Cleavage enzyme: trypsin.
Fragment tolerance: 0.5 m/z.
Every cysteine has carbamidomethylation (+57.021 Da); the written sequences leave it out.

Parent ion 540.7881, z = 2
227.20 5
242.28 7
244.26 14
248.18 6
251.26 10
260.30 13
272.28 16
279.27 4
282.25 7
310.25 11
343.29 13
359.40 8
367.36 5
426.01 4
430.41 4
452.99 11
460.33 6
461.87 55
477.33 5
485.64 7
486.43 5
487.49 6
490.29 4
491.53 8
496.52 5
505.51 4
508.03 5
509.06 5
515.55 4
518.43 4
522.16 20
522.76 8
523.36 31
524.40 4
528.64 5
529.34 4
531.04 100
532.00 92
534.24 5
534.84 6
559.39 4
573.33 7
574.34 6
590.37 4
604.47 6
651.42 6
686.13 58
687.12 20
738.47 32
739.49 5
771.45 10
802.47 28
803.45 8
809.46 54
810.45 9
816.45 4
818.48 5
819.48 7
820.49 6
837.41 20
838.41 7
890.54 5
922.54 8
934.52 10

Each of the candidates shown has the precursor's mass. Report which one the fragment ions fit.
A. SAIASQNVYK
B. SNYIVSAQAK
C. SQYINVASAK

A fits best.

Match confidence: 99%
Peak labels: y2 (310.25) | y4 (523.36) | y5 (651.42) | y6 (738.47) | y7 (809.46) | y8 (922.54) | y8^2+ (461.87) | b3 (272.28) | b4 (343.29) | b5 (430.41) | b8 (771.45) | b9 (934.52) | y8-H2O^2+ (452.99) | a3 (244.26) | y4 isotope (524.40) | y6 isotope (739.49) | y7 isotope (810.45)